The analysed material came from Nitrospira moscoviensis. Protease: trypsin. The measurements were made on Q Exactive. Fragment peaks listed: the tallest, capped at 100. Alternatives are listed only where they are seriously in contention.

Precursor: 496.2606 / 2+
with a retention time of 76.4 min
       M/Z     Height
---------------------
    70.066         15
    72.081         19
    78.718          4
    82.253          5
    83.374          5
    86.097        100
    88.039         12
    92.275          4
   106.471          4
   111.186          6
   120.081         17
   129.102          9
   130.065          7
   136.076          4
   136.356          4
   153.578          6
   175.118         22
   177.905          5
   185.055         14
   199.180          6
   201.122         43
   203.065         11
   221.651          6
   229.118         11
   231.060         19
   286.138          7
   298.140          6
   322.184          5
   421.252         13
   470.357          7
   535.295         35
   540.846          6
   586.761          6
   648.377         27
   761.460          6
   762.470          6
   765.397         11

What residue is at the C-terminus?
R, arginine.

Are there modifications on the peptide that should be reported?
No, none.

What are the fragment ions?
175.118	y1
322.184	y2
421.252	y3
535.295	y4
648.377	y5
761.460	y6
231.060	b2
88.039	a1
203.065	a2
201.122	int(DL-CO)
229.118	int(DL)
72.081	imm. V
86.097	imm. L/I
120.081	imm. F

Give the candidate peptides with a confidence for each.
DDLLNVFR
Certainty: 99%

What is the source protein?
Putative Phosphatidylinositol alpha-mannosyltransferase (NITMOv2_3525, A0A0K2GH39), residues 254 to 261.